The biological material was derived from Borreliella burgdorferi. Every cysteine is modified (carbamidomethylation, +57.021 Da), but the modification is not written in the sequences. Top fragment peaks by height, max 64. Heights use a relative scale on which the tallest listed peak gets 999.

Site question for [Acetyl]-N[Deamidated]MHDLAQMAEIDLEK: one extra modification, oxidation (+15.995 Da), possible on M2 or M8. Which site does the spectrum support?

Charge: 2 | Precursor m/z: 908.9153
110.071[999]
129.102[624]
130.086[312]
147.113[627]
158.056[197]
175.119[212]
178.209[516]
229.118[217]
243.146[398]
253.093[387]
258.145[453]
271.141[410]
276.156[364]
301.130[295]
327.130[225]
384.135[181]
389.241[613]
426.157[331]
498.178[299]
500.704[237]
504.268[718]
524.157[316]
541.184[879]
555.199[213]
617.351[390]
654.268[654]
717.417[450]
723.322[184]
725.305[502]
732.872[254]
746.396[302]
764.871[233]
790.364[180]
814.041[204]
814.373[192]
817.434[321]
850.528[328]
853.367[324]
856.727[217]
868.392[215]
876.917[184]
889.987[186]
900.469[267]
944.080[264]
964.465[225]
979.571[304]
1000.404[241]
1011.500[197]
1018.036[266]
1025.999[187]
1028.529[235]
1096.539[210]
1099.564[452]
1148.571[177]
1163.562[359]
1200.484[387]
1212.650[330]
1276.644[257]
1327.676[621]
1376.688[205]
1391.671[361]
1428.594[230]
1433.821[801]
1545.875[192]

There is a fit between b4 at 541.184, b5 at 654.268 and b6 at 725.305 and M8, and none between b4 at 541.184, b5 at 654.268 and b6 at 725.305 and M2. Localized to M8: [Acetyl]-N[Deamidated]MHDLAQM[Oxidation]AEIDLEK.

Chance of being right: 0.90
Fragment annotation:
imm. H	110.071
b4	541.184
y4	504.268
b5	654.268
y1	147.113
y1-H2O	129.102
y12-CH4SO	1327.676
y3	389.241
b6	725.305
y2-H2O	258.145
y10-CH4SO	1099.564
y5	617.351
int. HD	253.093
b10	1200.484
y2	276.156
y12	1391.671
y10	1163.562
b3	426.157
y11-CH4SO	1212.650
b7	853.367
y7	817.434
b4-NH3	524.157
y1-NH3	130.086
y6	746.396
y8-CH4SO	900.469
y11	1276.644
y13-CH4SO++	732.872
b8	1000.404
b8++	500.704
y9-CH4SO	1028.529
y13++	764.871
b12	1428.594
y8	964.465
int. DL	229.118
precursor-CH4SO++	876.917
int. MHD	384.135